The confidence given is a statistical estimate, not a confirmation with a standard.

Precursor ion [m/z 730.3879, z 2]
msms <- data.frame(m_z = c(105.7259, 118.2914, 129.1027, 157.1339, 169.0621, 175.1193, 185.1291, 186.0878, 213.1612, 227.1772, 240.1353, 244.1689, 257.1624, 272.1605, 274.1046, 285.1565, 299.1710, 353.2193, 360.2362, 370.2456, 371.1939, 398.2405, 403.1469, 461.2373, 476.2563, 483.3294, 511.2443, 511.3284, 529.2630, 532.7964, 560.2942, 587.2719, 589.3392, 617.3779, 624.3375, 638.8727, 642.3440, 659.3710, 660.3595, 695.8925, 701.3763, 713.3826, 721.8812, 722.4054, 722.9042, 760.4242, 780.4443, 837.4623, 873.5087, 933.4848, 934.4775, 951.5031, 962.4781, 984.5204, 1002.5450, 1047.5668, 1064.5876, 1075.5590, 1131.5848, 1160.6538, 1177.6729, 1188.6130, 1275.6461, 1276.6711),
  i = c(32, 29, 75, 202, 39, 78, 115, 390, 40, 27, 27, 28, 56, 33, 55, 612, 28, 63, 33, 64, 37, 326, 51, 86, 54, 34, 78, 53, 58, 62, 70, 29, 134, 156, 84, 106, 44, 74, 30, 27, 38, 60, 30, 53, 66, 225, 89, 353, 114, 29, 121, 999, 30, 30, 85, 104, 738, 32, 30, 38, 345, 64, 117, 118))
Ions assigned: y1-H2O (129.1027) | a2 (157.1339) | b2 (185.1291) | a3 (244.1689) | b3 (272.1605) | y4 (461.2373) | y5 (560.2942) | b6 (587.2719) | y6-NH3 (642.3440) | y6 (659.3710) | prec-NH3++ (721.8812) | y7 (760.4242) | y8 (873.5087) | y9-H2O (984.5204) | y9 (1002.5450) | y10 (1131.5848) | y11 (1188.6130) | y12 (1275.6461)
Rank 1: ALSGEEITVVNAEK
Chance of being right: 0.99
Alternatives: nothing close
Theoretical neutral mass: 1458.7566 Da
Precursor mass error: +3.2 ppm
Bond coverage: 9 of 13
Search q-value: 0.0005
Protein match: Large ribosomal subunit protein uL13 (rpl13, Q6LXM6)
Position in protein: 22-35
Specificity: one end was not made by the enzyme
Residues whose order the peaks leave open: A1-L2, N11-K14

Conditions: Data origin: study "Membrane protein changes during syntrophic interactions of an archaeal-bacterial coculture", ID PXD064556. The study's record names Nitratidesulfovibrio vulgaris str. Hildenborough and Methanococcus maripaludis S2. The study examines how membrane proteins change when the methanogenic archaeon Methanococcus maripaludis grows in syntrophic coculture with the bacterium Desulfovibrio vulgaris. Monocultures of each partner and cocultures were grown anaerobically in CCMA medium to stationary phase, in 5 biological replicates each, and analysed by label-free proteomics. Experimental condition: treatment: monoculture; material: whole cells; medium: CCMA medium, anaerobic, 37 °C; time: stationary phase. Cleavage enzyme: trypsin. For these measurements the instrument was Orbitrap Exploris 480 and fragmentation was done by HCD.